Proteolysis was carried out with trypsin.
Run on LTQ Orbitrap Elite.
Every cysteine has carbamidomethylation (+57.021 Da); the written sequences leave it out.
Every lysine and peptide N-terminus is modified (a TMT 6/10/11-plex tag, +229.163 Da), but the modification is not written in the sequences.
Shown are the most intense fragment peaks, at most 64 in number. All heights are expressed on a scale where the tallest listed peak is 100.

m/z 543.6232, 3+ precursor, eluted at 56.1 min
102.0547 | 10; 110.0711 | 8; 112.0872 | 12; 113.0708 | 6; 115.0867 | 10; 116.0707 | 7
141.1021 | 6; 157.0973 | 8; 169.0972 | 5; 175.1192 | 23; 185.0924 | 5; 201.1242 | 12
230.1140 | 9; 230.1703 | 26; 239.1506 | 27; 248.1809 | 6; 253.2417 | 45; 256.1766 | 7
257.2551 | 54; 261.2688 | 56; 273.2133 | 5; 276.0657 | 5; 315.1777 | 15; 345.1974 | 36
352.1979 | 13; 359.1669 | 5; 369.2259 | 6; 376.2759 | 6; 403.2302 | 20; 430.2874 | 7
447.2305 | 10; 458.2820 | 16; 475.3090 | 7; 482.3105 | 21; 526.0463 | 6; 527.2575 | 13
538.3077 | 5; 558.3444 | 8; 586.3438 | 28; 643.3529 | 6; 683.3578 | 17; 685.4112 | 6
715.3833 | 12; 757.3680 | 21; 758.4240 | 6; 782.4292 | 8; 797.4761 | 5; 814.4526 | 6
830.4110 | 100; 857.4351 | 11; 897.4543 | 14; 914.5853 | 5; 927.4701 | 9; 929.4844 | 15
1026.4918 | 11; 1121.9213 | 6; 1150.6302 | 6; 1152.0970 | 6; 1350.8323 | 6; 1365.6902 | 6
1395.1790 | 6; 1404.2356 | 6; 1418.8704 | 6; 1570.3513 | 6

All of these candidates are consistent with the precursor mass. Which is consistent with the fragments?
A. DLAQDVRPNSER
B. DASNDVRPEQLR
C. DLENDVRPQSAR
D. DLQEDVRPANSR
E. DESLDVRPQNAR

D.

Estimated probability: 99%
Ions assigned: 175.1192 -> y1 +R; 447.2305 -> y4 +ANS; 345.1974 -> b1 +D; 458.2820 -> b2 +L; 586.3438 -> b3 +Q; 715.3833 -> b4 +E; 830.4110 -> b5 +D; 929.4844 -> b6 +V; 359.1669 -> y3-17; 527.2575 -> y5-17; 683.3578 -> y6-17; 782.4292 -> y7-17; 897.4543 -> y8-17; 1026.4918 -> y9-17; 430.2874 -> a2; 558.3444 -> a3; 102.0547 -> imm(E); 112.0872 -> imm(R-17); 230.1703 -> tag ion